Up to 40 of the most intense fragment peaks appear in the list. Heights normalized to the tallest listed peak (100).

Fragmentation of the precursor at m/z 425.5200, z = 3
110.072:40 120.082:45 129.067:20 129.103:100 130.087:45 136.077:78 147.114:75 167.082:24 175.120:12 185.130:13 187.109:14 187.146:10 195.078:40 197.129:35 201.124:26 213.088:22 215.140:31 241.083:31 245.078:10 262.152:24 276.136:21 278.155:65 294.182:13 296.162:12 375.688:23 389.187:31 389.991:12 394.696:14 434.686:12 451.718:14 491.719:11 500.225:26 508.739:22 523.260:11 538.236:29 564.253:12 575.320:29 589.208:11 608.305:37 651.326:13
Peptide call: Q[Deamidated]ENNHLMEMK
Confidence: uncertain
Close rivals: QEN[Deamidated]NHLMEMK (outside chance); QENNHLMEMK at M+1 (outside chance)
Protein match: Rho-associated protein kinase 2 (ROCK2, O75116)
Protein positions: 829-838
Observed mass: 1273.538 Da
Interpreted peaks for the first candidate:
110.07 → immonium H
129.10 → y1-H2O
130.09 → y1-NH3
147.11 → y1
241.08 → b2-H2O
278.16 → y2
389.19 → y3-H2O
394.70 → y6++
434.69 → b7++
451.72 → y7++
500.23 → y8-NH3++
508.74 → y8++
538.24 → y4
564.25 → y9-H2O++
651.33 → y5

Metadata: Sample source (organism): Homo sapiens. Proteins were proteolysed with trypsin. Tandem mass spectra were obtained by HCD.